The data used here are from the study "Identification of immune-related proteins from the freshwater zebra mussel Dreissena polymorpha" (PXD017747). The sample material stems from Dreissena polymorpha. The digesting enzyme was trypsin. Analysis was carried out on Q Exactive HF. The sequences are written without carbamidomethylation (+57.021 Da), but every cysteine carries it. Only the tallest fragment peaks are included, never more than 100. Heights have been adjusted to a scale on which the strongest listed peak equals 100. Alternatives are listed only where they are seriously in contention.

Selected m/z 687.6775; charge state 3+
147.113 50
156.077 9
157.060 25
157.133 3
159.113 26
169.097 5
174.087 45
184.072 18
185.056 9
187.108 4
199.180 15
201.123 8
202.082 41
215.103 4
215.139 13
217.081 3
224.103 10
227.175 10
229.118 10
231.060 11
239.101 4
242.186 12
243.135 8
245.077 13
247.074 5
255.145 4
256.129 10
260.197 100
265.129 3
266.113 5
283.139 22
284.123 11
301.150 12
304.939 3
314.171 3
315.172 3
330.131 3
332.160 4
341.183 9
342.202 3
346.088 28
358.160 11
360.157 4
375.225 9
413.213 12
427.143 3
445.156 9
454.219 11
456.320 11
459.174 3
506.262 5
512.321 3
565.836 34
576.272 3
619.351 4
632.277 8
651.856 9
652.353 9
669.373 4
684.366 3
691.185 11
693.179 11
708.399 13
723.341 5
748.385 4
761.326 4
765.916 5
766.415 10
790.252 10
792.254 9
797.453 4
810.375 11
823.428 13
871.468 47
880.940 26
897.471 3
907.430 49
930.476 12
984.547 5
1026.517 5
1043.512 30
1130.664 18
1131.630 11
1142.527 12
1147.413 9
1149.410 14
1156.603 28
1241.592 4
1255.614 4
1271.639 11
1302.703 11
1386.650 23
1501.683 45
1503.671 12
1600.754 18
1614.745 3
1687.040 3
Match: NSVDDDIGDIRLEIMDLK (99%)
PTMs: none
Monoisotopic mass: 2060.0096 Da
Error: +0.5 ppm
Share of listed intensity explained: 43%
Backbone bonds with an ion: 13 of 17
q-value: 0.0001
Neutral mass: 2060.011 Da
Residues whose order the peaks leave open: N1-S2, G8-D9, I10-L12
Assigned peaks: 147.11: y1 | 260.20: y2 | 375.23: y3 | 506.26: y4 | 619.35: y5 | 748.39: y6 | 1130.66: y9 | 565.84: y9++ | 1302.70: y11 | 651.86: y11++ | 708.40: y12++ | 765.92: y13++ | 823.43: y14++ | 880.94: y15++ | 930.48: y16++ | 202.08: b2 | 301.15: b3 | 242.19: y2-H2O | 184.07: b2-H2O | 185.06: b2-NH3 | 283.14: b3-H2O | 284.12: b3-NH3 | 174.09: a2 | 330.13: internal-VDD | 346.09: internal-DDD | 360.16: internal-IMD | 445.16: internal-VDDD | 459.17: internal-DDDI | 512.32: internal-IRLE | 652.35: y11++ 13C